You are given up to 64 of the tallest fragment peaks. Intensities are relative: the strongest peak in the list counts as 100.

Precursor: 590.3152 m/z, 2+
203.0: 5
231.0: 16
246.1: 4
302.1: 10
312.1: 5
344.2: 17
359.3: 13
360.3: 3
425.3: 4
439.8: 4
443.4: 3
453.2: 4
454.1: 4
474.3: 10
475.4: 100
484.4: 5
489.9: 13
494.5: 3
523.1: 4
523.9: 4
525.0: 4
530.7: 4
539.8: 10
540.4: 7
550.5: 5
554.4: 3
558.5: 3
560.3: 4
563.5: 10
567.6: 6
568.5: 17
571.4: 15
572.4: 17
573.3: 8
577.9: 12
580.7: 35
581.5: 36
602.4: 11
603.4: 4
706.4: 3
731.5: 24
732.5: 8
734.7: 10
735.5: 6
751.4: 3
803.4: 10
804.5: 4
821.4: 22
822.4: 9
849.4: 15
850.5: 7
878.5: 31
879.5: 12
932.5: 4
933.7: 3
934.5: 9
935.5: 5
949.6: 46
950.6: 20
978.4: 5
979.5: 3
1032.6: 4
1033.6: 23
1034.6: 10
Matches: {"TEAFEKDLVK": "99%"}
PTMs: none
Formula: C53H86N12O18
Theoretical neutral mass: 1178.6183 Da
Error: -2.1 ppm
Intensity explained: 63%
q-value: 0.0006
Measured neutral mass: 1178.616 Da
Fragment annotation:
| m/z | ion |
|---|---|
| 475.4 | y8 2+ |
| 949.6 | y8 |
| 581.5 | parent-H2O 2+ |
| 878.5 | y7 |
| 731.5 | y6 |
| 1033.6 | b9 |
| 821.4 | b7 |
| 950.6 | y8 M+1 |
| 231.0 | b2 |
| 359.3 | y3 |
| 879.5 | y7 M+1 |
| 602.4 | y5 |
| 1034.6 | b9 M+1 |
| 474.3 | y4 |
| 302.1 | b3 |
| 539.8 | y9 2+ |
| 803.4 | b7-H2O |
| 934.5 | b8 |
| 822.4 | b7 M+1 |
| 732.5 | y6 M+1 |
| 935.5 | b8 M+1 |
| 203.0 | a2 |
| 932.5 | y8-NH3 |
| 603.4 | y5 M+1 |
| 560.3 | b5-H2O |
| 246.1 | y2 |
| 439.8 | y7 2+ |
| 706.4 | b6 |
| 360.3 | y3 M+1 |

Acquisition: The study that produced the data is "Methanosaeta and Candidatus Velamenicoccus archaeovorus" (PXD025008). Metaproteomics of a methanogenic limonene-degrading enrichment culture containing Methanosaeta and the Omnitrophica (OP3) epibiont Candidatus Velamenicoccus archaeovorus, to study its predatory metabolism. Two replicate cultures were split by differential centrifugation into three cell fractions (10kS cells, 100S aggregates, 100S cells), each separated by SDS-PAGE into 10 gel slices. Enzyme: trypsin. Which instrument and fragmentation? LTQ Orbitrap Velos and CID. Fragments were measured at unit resolution, so match them within 0.5 m/z.